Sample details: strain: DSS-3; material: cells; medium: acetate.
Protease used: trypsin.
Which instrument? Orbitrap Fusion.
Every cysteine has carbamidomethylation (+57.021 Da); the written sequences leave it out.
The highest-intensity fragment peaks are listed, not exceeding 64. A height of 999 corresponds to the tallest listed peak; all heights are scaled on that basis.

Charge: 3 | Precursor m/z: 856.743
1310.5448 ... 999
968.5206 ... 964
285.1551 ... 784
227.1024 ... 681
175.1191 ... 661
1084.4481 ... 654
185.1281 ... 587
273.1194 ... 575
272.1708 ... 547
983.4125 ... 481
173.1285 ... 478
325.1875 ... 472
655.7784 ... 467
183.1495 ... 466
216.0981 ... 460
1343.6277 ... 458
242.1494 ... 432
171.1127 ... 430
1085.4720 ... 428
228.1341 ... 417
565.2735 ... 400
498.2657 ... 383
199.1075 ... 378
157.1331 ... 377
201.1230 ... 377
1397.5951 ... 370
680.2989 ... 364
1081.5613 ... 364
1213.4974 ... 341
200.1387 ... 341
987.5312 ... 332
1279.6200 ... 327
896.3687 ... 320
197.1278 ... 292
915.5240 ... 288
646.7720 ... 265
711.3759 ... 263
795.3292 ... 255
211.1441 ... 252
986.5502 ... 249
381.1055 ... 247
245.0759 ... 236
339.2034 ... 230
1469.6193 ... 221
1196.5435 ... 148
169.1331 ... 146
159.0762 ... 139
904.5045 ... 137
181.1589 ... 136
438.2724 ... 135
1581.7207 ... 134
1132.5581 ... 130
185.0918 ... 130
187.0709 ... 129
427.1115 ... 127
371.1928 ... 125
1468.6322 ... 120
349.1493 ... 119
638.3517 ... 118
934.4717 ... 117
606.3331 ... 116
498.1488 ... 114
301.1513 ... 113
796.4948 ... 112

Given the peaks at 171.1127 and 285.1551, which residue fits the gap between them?
They sit 114.0424 apart, and that matches asparagine (N) (residue mass 114.0429).

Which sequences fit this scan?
{"GLNIFNSAAVLASPETSTDDNFER": "99%"}

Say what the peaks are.
y1+ +R = 175.1191, y4+ +NFE = 565.2735, y5+ +D = 680.2989, y6+ +D = 795.3292, y7+ +T = 896.3687, y8+ +S = 983.4125, y9+ +T = 1084.4481, y10+ +E = 1213.4974, y11+ +P = 1310.5448, y11++ = 655.7784, y12+ +S = 1397.5951, y13+ +A = 1468.6322, y14+ +L = 1581.7207, b2+ +GL = 171.1127, b3+ +N = 285.1551, b10+ = 987.5312, y11-H2O++ = 646.7720, int. AAV = 242.1494, int. NSA = 273.1194, int. FNS = 349.1493
Likely also present: ASGSMLEPIQVEAYGQMTPINQIGTVNVPEPR [z=4] - b2+ = 159.0762, b3+ = 216.0981, y2+ = 272.1708, y4+ = 498.2657, y6+ = 711.3759, y9+ = 968.5206